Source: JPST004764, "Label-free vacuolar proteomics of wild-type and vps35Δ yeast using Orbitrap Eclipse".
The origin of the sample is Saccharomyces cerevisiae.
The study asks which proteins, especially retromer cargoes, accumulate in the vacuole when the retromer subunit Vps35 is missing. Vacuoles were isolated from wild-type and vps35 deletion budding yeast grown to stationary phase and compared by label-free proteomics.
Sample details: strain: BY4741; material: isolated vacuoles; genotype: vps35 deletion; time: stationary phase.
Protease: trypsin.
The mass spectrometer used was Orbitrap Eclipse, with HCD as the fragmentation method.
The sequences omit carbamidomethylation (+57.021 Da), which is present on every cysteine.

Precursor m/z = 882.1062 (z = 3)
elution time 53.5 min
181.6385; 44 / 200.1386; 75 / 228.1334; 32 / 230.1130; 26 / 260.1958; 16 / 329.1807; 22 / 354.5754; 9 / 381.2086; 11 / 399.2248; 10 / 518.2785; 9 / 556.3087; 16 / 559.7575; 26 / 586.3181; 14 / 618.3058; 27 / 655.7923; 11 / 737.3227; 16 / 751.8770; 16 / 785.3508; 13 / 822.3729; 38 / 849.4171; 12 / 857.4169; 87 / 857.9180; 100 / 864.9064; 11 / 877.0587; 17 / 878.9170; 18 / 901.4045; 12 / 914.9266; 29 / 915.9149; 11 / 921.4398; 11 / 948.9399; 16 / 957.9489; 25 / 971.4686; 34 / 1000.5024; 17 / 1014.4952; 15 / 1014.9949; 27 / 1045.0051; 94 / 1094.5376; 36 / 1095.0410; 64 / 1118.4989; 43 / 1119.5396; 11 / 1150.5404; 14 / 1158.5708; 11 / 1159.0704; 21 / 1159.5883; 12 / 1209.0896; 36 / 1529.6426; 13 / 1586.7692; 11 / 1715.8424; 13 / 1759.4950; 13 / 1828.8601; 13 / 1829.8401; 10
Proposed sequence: NITQVFIDPDASNPIRESEEEIK
Confidence in the match: 90%
Close rivals: none
Chemical formula: C114H182N30O42 | Matched intensity: 57% | Protein: Very long-chain fatty acid transport protein (FAT1, P38225) | Species: Saccharomyces cerevisiae | Precursor neutral mass: 2643.297 Da | Specificity: one end was not made by the enzyme | Residues whose order the peaks leave open: N1-I2, P9-E19, I22-K23
Fragment ions: 200.14 (a2); 228.13 (b2); 230.11 (internal TQ); 260.20 (y2); 329.18 (b3); 518.28 (y4); 556.31 (b5); 857.42 (y15(2+)); 857.92 (y15(2+)+i); 914.93 (y16(2+)); 971.47 (y17(2+)); 1045.01 (y18(2+)); 1094.54 (y19(2+)); 1095.04 (y19(2+)+i); 1119.54 (b20-18(2+)); 1158.57 (y20(2+)); 1159.07 (y20(2+)+i); 1209.09 (y21(2+)); 1828.86 (y16)